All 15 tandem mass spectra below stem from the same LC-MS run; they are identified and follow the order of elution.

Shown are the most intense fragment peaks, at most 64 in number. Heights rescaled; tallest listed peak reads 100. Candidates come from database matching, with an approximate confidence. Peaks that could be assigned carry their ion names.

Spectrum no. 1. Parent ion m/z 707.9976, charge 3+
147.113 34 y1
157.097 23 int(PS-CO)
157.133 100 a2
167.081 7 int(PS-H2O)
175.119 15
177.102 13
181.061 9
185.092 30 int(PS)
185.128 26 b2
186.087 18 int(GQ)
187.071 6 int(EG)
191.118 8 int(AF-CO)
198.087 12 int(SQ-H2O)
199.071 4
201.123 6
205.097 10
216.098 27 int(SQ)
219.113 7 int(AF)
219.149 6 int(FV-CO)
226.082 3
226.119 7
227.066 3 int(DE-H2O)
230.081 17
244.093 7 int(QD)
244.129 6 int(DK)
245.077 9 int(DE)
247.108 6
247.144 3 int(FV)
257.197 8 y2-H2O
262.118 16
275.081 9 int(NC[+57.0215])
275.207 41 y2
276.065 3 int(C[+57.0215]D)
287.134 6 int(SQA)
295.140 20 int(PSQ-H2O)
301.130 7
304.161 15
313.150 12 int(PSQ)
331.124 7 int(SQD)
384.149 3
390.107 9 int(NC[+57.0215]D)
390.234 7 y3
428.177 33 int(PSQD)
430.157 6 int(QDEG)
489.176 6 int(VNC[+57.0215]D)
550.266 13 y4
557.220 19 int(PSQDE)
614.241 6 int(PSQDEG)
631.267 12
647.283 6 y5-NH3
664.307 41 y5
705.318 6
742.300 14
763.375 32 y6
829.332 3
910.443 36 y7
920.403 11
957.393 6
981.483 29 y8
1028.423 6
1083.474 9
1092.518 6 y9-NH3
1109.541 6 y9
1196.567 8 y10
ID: ALPSQDEGQSQAFVNC[+57.0215]DKK
Reliability: probable
Mods: carbamidomethylation on C16

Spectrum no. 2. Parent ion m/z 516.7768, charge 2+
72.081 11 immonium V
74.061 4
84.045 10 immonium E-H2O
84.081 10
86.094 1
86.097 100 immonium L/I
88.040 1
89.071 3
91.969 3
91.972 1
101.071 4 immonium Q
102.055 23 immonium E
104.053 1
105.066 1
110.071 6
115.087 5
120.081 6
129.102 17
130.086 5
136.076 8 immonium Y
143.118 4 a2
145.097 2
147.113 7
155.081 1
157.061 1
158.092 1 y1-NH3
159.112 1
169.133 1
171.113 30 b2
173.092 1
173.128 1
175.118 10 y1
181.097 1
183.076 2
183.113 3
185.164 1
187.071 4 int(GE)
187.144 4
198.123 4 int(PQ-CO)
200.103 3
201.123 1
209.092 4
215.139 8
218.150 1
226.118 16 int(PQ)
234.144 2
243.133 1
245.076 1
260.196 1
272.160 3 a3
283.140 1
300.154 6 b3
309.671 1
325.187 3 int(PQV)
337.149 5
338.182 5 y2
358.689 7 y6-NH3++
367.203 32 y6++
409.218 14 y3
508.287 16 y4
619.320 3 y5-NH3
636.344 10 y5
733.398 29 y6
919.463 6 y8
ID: IGEPQVAYR
Reliability: confident
Mods: none

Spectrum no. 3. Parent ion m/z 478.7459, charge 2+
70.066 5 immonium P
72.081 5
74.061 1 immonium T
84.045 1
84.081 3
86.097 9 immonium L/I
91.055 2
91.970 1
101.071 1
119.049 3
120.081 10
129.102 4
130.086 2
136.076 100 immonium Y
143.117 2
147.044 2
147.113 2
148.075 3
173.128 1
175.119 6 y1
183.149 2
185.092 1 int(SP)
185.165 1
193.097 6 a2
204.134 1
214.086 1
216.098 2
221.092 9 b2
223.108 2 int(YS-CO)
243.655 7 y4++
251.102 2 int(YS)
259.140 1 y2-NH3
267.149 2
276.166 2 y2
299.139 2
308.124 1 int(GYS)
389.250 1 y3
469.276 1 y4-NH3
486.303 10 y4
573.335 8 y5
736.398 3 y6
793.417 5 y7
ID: YGYSPITR
Reliability: confident
Mods: none

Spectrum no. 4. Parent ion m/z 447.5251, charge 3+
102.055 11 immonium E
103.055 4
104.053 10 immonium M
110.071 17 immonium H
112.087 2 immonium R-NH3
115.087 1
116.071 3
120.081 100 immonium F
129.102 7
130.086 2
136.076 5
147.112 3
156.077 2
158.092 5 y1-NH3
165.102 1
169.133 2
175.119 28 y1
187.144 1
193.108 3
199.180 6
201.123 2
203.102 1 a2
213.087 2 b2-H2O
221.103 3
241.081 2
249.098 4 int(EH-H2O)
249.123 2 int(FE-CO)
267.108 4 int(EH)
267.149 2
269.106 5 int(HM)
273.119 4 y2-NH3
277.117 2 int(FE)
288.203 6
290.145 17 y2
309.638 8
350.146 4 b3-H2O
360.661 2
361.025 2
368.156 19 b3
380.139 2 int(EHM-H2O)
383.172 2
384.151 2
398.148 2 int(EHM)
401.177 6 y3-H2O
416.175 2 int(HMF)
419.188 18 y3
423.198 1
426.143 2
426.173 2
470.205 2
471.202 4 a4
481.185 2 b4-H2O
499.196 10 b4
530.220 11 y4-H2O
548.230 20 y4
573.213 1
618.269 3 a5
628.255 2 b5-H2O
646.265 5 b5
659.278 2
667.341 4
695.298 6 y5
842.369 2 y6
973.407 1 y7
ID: TEHMFFEEDR
Reliability: confident
Mods: none

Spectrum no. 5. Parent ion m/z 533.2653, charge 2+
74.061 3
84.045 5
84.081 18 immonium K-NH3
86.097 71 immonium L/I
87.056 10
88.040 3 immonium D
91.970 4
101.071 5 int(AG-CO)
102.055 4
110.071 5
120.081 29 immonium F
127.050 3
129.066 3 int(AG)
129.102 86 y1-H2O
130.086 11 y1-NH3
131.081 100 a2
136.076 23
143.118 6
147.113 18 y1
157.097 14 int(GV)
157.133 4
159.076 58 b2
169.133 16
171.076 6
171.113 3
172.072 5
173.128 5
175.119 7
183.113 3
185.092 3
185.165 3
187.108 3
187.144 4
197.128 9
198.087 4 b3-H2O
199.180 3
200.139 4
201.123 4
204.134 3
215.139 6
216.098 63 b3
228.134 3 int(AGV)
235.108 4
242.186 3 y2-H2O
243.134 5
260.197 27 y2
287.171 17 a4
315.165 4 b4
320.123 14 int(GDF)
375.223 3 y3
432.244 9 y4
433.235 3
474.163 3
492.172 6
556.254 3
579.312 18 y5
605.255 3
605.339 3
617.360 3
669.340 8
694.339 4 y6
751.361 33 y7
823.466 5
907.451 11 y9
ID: SAGVGDFGDLK
Reliability: confident
Mods: none

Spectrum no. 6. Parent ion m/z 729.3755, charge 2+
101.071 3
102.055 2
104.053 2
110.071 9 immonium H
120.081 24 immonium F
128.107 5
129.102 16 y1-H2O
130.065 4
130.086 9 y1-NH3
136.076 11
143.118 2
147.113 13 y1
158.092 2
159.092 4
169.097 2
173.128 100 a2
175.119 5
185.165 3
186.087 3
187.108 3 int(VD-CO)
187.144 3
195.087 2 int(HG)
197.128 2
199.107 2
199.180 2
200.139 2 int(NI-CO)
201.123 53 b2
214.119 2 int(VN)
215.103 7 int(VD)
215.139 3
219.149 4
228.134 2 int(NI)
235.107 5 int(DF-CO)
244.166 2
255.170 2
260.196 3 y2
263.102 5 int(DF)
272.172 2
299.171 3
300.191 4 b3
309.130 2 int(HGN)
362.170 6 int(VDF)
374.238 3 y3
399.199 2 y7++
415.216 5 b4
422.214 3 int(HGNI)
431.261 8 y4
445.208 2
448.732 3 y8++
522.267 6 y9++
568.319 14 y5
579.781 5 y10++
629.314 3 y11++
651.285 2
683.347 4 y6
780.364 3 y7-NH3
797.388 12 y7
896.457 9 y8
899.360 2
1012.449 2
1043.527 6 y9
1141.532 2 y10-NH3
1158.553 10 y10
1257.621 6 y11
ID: SIVDFVNDHGNIK
Reliability: confident
Mods: none

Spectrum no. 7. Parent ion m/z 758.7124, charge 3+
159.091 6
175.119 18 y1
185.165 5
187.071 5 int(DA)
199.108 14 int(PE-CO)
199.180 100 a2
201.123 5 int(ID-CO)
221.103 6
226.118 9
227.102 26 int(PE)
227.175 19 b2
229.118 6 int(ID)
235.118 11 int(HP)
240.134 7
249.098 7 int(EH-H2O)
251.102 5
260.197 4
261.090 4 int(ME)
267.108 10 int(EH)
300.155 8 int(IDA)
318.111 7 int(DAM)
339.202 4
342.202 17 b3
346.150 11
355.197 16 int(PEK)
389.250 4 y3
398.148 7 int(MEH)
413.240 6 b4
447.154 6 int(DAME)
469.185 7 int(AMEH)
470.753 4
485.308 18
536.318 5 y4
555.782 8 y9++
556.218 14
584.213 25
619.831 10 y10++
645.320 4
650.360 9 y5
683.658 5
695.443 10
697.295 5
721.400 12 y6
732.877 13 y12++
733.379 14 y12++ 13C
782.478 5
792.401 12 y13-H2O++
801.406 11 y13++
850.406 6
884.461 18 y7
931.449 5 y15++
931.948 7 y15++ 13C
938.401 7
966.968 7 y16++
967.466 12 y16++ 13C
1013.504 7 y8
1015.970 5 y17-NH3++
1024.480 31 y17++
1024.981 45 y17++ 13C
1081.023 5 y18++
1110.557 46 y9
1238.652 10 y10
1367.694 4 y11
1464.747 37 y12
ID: LIDAMEHPEKPEYANFTIR
Reliability: confident
Mods: none

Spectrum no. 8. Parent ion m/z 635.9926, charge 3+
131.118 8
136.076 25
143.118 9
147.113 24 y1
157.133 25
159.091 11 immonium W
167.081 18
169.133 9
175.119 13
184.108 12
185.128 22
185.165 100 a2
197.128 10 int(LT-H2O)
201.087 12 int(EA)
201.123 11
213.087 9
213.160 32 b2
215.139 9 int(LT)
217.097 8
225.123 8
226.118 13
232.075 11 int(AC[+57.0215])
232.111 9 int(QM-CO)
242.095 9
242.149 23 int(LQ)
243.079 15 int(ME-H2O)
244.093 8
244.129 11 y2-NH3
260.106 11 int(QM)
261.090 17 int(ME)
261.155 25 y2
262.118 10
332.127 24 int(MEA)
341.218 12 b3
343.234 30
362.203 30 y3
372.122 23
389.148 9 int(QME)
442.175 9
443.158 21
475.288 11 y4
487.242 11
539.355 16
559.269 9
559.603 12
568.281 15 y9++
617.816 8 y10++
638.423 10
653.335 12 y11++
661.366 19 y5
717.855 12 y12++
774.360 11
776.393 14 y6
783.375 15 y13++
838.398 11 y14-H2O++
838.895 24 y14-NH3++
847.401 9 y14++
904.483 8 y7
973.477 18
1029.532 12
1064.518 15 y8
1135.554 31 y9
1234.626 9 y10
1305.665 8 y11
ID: VLQMEAVAC[+57.0215]KDWLTNK
Reliability: confident
Mods: carbamidomethylation on C9

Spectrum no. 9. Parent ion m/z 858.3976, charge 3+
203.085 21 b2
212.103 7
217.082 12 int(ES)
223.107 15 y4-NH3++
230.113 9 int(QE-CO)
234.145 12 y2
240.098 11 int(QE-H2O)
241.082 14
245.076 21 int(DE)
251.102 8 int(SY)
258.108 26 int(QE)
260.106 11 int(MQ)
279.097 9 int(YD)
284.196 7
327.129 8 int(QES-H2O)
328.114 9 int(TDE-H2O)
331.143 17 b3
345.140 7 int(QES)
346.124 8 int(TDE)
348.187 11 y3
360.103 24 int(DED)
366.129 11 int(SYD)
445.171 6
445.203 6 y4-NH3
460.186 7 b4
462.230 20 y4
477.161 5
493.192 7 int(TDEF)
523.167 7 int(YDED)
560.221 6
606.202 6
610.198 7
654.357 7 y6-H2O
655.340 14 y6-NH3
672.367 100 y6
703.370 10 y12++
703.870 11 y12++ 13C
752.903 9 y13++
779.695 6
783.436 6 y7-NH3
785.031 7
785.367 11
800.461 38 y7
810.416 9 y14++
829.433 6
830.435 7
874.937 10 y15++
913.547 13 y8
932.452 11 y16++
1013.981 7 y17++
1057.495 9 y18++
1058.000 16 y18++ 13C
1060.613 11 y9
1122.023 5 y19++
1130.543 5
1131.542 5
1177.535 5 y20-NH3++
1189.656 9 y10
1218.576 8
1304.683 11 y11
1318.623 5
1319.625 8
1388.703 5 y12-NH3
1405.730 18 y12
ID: AMQESYDEDVTDEFIKPINNSK
Reliability: confident
Mods: none

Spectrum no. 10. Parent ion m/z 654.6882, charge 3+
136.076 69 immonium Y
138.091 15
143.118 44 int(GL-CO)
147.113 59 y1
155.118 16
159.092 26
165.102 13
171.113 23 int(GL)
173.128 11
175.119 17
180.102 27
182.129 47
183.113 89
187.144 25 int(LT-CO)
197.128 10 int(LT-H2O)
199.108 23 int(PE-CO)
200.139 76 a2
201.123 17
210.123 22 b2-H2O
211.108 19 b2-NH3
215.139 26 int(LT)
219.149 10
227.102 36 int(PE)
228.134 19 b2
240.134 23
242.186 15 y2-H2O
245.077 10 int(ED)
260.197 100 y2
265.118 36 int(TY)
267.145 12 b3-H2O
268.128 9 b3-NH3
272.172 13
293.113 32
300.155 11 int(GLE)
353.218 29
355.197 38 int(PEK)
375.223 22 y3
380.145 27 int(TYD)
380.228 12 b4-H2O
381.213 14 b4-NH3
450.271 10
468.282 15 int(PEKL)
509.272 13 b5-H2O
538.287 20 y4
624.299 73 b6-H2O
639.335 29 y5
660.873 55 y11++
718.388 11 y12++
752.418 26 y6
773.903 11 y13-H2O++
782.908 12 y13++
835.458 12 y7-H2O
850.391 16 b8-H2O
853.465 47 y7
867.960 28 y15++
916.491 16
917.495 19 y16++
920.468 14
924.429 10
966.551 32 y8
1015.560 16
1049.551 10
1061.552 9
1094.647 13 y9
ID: QVGLEDPEKLTLTYDLK
Reliability: confident
Mods: none

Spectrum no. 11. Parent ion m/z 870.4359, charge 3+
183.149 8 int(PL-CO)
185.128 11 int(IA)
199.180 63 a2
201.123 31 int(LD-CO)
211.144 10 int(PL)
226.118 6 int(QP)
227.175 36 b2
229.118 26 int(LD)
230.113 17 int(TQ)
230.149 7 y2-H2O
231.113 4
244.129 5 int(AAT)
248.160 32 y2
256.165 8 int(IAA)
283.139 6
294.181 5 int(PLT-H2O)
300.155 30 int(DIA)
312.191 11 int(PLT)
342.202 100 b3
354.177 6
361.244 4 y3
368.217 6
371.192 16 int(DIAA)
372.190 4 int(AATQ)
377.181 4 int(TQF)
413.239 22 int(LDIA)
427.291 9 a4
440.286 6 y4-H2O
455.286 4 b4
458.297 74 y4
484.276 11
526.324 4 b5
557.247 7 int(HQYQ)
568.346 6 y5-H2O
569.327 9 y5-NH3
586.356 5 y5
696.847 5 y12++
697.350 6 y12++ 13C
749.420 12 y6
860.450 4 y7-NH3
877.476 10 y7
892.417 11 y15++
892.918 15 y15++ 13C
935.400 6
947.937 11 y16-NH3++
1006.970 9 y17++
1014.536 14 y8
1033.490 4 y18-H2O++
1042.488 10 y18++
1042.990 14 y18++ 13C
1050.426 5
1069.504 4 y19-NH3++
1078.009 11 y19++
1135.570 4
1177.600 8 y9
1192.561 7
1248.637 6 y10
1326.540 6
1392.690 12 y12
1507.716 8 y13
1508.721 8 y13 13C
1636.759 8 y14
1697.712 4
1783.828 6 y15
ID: ILDIAATQFEDGSAYHQYQPLTK
Reliability: confident
Mods: none

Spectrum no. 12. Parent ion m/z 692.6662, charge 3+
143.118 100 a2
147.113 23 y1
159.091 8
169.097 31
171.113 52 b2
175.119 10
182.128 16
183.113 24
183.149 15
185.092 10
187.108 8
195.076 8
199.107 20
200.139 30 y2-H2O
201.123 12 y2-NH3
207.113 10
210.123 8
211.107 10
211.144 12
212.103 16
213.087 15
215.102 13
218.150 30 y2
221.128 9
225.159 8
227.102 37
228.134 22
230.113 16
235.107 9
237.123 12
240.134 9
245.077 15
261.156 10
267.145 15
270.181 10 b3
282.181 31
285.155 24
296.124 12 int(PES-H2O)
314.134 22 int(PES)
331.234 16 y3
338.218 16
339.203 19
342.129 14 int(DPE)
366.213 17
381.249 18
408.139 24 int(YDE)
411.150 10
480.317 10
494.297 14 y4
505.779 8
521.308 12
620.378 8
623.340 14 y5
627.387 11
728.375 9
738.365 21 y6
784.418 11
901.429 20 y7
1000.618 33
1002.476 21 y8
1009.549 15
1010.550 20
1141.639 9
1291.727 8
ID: GIVDPESFTQTYDEYIAK
Reliability: confident
Mods: none

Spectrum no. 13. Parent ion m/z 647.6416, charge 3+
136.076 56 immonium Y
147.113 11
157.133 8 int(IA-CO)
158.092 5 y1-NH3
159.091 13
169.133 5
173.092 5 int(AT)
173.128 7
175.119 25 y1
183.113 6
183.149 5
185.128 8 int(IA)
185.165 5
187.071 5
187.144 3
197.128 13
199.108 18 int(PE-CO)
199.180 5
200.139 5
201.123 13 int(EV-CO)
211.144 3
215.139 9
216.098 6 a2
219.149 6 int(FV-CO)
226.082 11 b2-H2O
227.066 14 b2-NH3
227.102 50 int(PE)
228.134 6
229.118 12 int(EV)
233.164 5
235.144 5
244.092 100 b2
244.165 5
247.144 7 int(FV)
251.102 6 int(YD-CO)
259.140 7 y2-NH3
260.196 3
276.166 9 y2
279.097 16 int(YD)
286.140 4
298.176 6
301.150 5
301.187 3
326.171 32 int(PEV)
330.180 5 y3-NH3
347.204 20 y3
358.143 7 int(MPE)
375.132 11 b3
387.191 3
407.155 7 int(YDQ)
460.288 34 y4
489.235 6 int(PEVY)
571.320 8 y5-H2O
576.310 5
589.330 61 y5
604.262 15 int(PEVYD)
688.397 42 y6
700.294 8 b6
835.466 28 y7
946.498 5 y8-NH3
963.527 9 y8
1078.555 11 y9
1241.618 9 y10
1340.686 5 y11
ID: DQMPEVYDQFVEIATR
Reliability: confident
Mods: none

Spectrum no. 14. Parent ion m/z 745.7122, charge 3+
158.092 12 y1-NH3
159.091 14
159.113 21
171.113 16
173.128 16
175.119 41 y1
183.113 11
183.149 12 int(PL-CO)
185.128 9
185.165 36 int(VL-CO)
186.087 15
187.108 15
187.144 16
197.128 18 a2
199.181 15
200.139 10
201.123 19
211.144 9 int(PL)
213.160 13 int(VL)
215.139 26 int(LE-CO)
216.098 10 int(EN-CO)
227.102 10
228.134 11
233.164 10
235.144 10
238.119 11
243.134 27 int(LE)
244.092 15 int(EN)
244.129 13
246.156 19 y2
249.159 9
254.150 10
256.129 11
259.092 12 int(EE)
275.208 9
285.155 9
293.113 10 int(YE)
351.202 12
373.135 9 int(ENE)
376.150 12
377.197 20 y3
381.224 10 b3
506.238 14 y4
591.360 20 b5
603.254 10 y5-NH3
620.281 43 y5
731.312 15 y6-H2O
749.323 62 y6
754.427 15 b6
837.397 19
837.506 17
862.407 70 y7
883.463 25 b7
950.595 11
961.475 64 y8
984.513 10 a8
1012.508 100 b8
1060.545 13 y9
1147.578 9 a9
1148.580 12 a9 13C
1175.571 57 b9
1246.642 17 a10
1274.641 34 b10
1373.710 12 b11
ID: [-17.0265]-QLRPLYEEYVVLENEMAR
Reliability: confident
Mods: cyclisation to pyroglutamate on the N-terminus

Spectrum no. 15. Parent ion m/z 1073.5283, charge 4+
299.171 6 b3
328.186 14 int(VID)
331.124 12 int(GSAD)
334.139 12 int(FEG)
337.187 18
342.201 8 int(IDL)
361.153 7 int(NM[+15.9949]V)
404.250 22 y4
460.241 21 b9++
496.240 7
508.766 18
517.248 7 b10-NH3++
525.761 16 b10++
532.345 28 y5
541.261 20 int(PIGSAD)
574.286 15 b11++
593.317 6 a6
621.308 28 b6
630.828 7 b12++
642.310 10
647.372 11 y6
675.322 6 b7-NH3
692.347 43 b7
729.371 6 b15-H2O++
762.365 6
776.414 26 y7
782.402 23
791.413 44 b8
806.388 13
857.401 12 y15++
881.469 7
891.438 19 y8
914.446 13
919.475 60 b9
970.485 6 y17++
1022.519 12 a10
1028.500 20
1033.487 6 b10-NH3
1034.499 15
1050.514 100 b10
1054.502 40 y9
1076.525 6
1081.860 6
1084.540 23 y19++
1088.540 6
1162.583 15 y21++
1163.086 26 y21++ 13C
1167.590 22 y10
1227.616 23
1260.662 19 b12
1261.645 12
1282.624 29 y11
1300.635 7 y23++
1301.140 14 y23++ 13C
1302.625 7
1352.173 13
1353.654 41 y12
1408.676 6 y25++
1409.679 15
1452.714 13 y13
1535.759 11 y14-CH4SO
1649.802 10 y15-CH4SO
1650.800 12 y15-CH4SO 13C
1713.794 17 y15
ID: LNANAHAVQMPIGSADTFEGVIDLINM[+15.9949]VADIYDEDKLGSK
Reliability: confident
Mods: oxidation on M27

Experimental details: Protein digestion was performed with trypsin. These are HCD spectra acquired on Q Exactive.